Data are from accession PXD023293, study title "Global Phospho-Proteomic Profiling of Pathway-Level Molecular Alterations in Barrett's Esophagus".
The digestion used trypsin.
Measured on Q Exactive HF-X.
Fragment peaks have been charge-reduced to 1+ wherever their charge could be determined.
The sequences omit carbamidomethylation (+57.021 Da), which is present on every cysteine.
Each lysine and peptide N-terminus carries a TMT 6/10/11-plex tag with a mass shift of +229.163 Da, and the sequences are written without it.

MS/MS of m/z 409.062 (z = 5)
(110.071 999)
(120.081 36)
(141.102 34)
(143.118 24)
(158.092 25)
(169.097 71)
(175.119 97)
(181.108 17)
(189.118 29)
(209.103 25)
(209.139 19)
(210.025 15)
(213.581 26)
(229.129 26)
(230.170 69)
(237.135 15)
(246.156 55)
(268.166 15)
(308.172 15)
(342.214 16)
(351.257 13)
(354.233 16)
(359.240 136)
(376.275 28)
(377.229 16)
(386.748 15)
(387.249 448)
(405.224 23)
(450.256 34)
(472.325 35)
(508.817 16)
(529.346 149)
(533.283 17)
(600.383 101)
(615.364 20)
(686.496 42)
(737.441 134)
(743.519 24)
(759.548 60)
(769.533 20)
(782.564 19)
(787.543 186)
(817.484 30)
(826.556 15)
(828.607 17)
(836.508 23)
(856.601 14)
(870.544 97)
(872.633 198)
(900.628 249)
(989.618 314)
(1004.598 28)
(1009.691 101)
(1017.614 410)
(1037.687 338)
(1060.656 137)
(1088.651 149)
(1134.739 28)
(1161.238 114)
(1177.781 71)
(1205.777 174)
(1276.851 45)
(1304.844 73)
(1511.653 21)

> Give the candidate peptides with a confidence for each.
VKTLHPAVHAGILAR (very high, 99%)

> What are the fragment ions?
| m/z | ion |
|---|---|
| 110.071 | imm H |
| 1037.687 | b5 |
| 900.628 | b4 |
| 872.633 | a4 |
| 787.543 | b3 |
| 1205.777 | b7 |
| 529.346 | y5 |
| 359.240 | y3 |
| 737.441 | y7 |
| 1009.691 | a5 |
| 600.383 | y6 |
| 175.119 | y1 |
| 1304.844 | b8 |
| 1177.781 | a7 |
| 169.097 | internal PA |
| 230.170 | cleaved tag |
| 759.548 | a3 |
| 246.156 | y2 |
| 1276.851 | a8 |
| 686.496 | b2 |
| 472.325 | y4 |
| 141.102 | internal PA-CO |
| 1004.598 | y10 |
| 1134.739 | b6 |
| 229.129 | y2-NH3 |
| 209.103 | internal HA |
| 158.092 | y1-NH3 |
| 836.508 | y8 |
| 405.224 | internal HPAV |
| 769.533 | b3-H2O |
| 209.139 | internal VH-CO |
| 181.108 | internal HA-CO |
| 533.283 | internal PAVHAG |
| 342.214 | y3-NH3 |
| 308.172 | internal AVH |
| 268.166 | internal PAV |
| 237.135 | internal VH |

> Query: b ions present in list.
b2, b3, b4, b5, b6, b7 and b8.

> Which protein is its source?
Bifunctional purine biosynthesis protein ATIC (ATIC, P31939), residues 65 to 79.

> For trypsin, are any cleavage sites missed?
Cleavage did not occur after K2; the total is 1.